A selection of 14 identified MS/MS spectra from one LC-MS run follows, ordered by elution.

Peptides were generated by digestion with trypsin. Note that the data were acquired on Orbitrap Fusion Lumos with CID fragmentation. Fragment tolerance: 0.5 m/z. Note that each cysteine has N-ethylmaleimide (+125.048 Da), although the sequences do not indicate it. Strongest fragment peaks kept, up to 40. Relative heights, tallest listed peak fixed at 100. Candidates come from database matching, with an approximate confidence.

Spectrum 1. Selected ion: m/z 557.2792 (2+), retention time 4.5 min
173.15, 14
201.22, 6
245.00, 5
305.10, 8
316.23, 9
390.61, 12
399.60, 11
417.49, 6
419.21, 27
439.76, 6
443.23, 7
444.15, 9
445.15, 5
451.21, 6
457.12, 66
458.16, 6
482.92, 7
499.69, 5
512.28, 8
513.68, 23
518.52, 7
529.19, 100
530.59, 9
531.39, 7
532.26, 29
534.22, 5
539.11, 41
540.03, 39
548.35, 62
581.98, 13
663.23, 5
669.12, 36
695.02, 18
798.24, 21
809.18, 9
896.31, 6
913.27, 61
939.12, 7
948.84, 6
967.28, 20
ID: SLDEHLNSAK [firm]
Matched intensity: 59%; Observed mass: 1112.544 Da
Explained peaks:
a2	173.15
y3	305.10
b3	316.23
y7-H2O 2+	390.61
y7 2+	399.60
y4	419.21
y8 2+	457.12
y9 2+	513.68
y5	532.26
prec-H2O 2+	548.35
b5	581.98
y6	669.12
b6	695.02
y7	798.24
b7	809.18
y8	913.27
b9	967.28

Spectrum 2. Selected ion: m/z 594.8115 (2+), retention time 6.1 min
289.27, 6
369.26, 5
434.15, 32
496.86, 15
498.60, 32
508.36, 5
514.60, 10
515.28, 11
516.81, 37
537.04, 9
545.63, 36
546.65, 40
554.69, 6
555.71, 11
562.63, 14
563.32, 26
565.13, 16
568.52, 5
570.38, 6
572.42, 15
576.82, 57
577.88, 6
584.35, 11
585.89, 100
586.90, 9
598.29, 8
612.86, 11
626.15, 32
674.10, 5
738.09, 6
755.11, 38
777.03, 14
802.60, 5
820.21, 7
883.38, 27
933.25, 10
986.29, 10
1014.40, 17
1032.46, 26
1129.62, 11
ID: RVLQEEQMR [firm]
Matched intensity: 50%; Observed mass: 1187.608 Da
Explained peaks:
b3	369.26
y3	434.15
y8 2+	516.81
y4	563.32
prec-H2O 2+	585.89
a5	598.29
b5	626.15
y5-H2O	674.10
b6	755.11
y6	820.21
b7	883.38
y7	933.25
b8	1014.40
y8	1032.46

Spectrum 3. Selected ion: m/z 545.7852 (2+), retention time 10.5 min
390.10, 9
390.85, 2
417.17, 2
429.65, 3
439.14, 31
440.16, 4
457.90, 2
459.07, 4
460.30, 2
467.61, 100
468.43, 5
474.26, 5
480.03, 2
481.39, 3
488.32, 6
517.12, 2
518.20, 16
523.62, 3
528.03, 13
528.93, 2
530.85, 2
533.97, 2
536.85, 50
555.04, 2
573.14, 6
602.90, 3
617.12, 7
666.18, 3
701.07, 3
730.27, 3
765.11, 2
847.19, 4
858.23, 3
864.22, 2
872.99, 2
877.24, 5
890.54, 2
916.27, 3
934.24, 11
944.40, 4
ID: GVGPYVQSQR [firm]
Matched intensity: 74%; Observed mass: 1089.556 Da
Explained peaks:
y3	390.10
y7 2+	439.14
y8 2+	467.61
b5	474.26
y9 2+	517.12
y4	518.20
prec-H2O 2+	536.85
b6-H2O	555.04
b6	573.14
y5	617.12
b7	701.07
y7	877.24
y8	934.24

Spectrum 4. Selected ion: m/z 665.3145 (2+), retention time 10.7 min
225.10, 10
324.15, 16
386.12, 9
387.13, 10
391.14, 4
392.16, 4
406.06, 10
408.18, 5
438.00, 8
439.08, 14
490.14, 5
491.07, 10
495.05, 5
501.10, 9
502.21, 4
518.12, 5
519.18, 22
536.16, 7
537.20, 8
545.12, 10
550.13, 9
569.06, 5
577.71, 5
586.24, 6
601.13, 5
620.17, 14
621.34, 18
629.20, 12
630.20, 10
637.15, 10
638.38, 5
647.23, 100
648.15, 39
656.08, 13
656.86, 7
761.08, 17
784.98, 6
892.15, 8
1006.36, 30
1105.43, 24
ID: SHVNMTDGEIAR [firm]
Matched intensity: 28%; Observed mass: 1328.614 Da
Explained peaks:
b2	225.10
b3	324.15
b4	438.00
y5	545.12
b5	569.06
prec-H2O 2+	656.08
y7	761.08
b7	784.98
y8	892.15
y9	1006.36
y10	1105.43

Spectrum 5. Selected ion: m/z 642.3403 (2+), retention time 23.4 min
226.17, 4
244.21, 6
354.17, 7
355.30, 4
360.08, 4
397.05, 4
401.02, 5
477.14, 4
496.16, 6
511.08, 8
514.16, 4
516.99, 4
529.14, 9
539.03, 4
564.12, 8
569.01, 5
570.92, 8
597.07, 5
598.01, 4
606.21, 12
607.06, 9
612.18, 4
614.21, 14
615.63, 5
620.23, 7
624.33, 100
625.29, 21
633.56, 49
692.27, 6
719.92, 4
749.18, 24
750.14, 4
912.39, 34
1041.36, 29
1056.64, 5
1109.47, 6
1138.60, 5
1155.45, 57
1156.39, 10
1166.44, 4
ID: KNEYGQYLLR [firm]
Matched intensity: 47%; Observed mass: 1282.666 Da
Explained peaks:
b3-H2O	354.17
y3	401.02
b4-H2O	516.99
y4 or a5	564.12
prec-H2O 2+	633.56
y5	692.27
y6	749.18
y6 iso1	750.14
y7	912.39
y8	1041.36
b9	1109.47
y9	1155.45
y9 iso1	1156.39

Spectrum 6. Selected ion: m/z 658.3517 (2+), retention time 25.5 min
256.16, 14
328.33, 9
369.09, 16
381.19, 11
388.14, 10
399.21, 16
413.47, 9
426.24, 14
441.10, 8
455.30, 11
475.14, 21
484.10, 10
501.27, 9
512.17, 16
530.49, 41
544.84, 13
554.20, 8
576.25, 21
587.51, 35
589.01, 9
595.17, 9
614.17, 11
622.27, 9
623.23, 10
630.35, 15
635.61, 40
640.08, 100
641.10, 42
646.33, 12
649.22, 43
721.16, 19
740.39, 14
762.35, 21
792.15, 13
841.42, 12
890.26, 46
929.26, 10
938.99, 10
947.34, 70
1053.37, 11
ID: AAIIGGADATSNVR [firm]
Matched intensity: 50%; Observed mass: 1314.689 Da
Explained peaks:
b3	256.16
b4	369.09
y3	388.14
b5	426.24
a6	455.30
y4	475.14
y11 2+	530.49
b7	554.20
y5	576.25
y12 2+	587.51
y6-NH3	630.35
prec-H2O 2+	649.22
b9	740.39
y7	762.35
b10	841.42
y9	890.26
y10	947.34

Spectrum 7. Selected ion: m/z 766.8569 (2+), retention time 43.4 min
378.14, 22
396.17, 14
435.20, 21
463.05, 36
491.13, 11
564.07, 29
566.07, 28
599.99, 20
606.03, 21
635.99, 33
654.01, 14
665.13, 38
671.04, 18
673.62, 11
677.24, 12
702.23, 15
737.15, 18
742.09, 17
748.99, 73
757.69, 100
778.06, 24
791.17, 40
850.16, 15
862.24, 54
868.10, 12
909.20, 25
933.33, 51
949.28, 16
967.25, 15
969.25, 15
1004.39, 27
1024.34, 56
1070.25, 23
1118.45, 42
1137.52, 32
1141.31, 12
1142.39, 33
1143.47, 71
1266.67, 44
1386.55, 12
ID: EHEIDMIVMGSSGK [firm]
Matched intensity: 46%; Observed mass: 1531.699 Da
Explained peaks:
y4	378.14
b3	396.17
y5	435.20
b4-H2O	491.13
y6	566.07
b5-H2O	606.03
y7	665.13
y13 2+	702.23
b6-H2O	737.15
prec-H2O 2+	757.69
y8	778.06
b7-H2O	850.16
b7	868.10
y9	909.20
b8-H2O	949.28
b8	967.25
y10	1024.34
y11	1137.52
y12	1266.67
b13	1386.55

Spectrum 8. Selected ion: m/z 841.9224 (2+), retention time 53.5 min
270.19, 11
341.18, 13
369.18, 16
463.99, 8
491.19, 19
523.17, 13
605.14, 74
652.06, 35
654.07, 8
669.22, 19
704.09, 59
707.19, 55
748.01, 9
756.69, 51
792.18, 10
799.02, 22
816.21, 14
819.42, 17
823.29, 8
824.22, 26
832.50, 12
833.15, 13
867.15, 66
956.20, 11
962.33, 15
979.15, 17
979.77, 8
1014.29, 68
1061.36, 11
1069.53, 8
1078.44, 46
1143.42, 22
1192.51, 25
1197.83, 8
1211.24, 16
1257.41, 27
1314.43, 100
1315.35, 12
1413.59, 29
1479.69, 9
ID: VAVVGNEFYVNGTEGK [firm]
Matched intensity: 83%; Observed mass: 1681.830 Da
Explained peaks:
b3	270.19
a4	341.18
b4	369.18
y5	491.19
b6-NH3	523.17
y6	605.14
b7-NH3	652.06
b7	669.22
y7	704.09
y13 2+	707.19
y14 2+	756.69
y15 2+	792.18
b8	816.21
y8	867.15
b9-NH3	962.33
b9	979.15
y9	1014.29
b10-NH3	1061.36
b10	1078.44
y10	1143.42
b11	1192.51
y11	1257.41
y12	1314.43
y12 iso1	1315.35
y13	1413.59
b14	1479.69

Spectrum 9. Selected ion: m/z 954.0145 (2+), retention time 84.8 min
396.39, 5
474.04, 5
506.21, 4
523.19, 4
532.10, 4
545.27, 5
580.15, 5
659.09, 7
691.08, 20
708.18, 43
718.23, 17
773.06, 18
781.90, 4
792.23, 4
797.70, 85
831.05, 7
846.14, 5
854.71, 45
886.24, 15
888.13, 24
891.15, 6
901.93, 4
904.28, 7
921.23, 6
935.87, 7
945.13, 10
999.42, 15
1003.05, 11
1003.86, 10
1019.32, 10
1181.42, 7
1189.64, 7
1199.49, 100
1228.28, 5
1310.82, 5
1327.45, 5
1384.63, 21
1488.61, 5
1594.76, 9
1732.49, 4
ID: VVNPLGQPVDGLGELNTGK [firm]
Matched intensity: 81%; Observed mass: 1906.014 Da
Explained peaks:
b5-NH3	506.21
b5	523.19
y5	532.10
b6	580.15
b7-NH3	691.08
b7	708.18
y7	718.23
y16 2+	797.70
y8	831.05
y17 2+	854.71
b9-H2O	886.24
y9	888.13
b9	904.28
prec-H2O 2+	945.13
y10	1003.05
b10	1019.32
y12-H2O	1181.42
b12	1189.64
y12	1199.49
b13-H2O	1228.28
y13	1327.45
y14	1384.63
b15	1488.61
y16	1594.76

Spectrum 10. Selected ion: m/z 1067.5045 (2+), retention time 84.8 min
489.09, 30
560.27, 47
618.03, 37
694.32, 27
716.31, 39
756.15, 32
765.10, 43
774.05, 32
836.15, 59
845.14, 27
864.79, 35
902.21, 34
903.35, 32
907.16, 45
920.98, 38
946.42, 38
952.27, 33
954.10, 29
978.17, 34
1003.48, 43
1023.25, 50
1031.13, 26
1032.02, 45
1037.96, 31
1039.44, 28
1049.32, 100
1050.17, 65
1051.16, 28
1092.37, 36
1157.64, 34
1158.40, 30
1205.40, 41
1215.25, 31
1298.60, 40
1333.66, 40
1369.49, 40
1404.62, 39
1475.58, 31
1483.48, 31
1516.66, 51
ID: EAAQMGAAAGALNAAAFGPMEGK [firm]
Matched intensity: 38%; Observed mass: 2132.994 Da
Explained peaks:
y6	618.03
y15-H2O 2+ or y15-NH3 2+	694.32
y7	765.10
y17 2+	774.05
y8	836.15
y9	907.16
y10	978.17
y11	1092.37
y12	1205.40
b15	1298.60
y14	1333.66
b16	1369.49
y15	1404.62
y16	1475.58
b17	1516.66

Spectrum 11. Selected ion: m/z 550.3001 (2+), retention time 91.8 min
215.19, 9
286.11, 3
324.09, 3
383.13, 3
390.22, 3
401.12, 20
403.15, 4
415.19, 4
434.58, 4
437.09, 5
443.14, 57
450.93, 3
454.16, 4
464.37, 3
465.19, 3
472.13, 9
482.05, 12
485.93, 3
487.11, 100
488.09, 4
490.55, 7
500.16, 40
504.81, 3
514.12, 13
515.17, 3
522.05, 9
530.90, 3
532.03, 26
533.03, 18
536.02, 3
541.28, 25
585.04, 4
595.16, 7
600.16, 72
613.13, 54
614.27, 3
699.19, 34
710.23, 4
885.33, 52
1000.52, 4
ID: VDWVIPWGK [firm]
Matched intensity: 80%; Observed mass: 1098.586 Da
Explained peaks:
b2	215.19
b3-H2O	383.13
y3	390.22
b3	401.12
y7 2+	443.14
a4	472.13
b4-H2O	482.05
y4	487.11
y4 iso1	488.09
b4	500.16
prec-H2O 2+	541.28
b5-H2O	595.16
y5	600.16
b5	613.13
b5 iso1	614.27
y6	699.19
b6	710.23
y7	885.33
y8	1000.52

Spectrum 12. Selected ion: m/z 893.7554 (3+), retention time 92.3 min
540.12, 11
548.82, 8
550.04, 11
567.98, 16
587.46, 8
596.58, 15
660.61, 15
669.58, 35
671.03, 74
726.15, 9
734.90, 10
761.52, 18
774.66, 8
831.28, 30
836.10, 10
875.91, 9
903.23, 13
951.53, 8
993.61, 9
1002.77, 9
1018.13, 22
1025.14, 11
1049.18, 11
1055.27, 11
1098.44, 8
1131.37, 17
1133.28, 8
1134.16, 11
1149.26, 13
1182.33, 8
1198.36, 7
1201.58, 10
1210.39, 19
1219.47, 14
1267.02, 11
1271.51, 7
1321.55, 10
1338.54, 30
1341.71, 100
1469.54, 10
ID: QDLHVSDSQSLQPLLDCGDNEIK [good]
Matched intensity: 60%; Organism: Mus musculus; Observed mass: 2678.244 Da
Explained peaks:
b11-H2O 2+	596.58
b12-H2O 2+	660.61
b12 2+	669.58
y11 2+	671.03
b14 2+	774.66
b15 2+	831.28
y7	903.23
b17 2+	1002.77
y9	1131.37
b21-H2O 2+	1201.58
b11 or b21 2+	1210.39
b22 2+ or y22-H2O 2+	1267.02
b12	1338.54
y11	1341.71
y12	1469.54

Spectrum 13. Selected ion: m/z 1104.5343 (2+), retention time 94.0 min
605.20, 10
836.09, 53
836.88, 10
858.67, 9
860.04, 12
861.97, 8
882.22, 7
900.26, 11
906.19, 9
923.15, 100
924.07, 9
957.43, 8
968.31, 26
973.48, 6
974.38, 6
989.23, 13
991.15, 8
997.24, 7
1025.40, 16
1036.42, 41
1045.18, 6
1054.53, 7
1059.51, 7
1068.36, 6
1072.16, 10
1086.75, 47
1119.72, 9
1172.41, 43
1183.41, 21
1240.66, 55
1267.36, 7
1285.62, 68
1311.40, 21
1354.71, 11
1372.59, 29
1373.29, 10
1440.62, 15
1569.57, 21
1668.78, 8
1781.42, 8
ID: AQQVLVEEAGFISPYNSCK [firm]
Matched intensity: 72%; Observed mass: 2207.054 Da
Explained peaks:
y6	836.09
y15-H2O 2+	882.22
y7-NH3	906.19
y7	923.15
y7 iso1	924.07
b9	968.31
b10	1025.40
y8	1036.42
b11	1172.41
y9	1183.41
y10	1240.66
b12-H2O	1267.36
b12	1285.62
y11	1311.40
b13-H2O	1354.71
b13	1372.59
y12	1440.62
y13	1569.57
y14	1668.78

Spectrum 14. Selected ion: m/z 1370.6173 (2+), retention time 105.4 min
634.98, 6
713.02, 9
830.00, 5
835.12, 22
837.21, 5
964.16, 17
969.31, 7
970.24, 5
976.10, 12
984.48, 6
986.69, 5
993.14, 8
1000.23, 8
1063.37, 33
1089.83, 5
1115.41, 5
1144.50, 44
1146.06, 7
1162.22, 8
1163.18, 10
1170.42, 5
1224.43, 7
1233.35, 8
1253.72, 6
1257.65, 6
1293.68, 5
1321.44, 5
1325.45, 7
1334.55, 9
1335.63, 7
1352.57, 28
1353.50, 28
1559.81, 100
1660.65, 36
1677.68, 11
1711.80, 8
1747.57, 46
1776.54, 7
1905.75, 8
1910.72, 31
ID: NFEYIYYSTPNDAVVESLSDEER [good]
Matched intensity: 62%; Observed mass: 2739.220 Da
Explained peaks:
y5	634.98
b6	830.00
y7	835.12
y8	964.16
b7-NH3	976.10
b7	993.14
y9	1063.37
y10	1162.22
b9-H2O	1163.18
y11	1233.35
y14	1559.81
y15	1660.65
b14	1677.68
y16	1747.57
b15	1776.54
b16	1905.75
y17	1910.72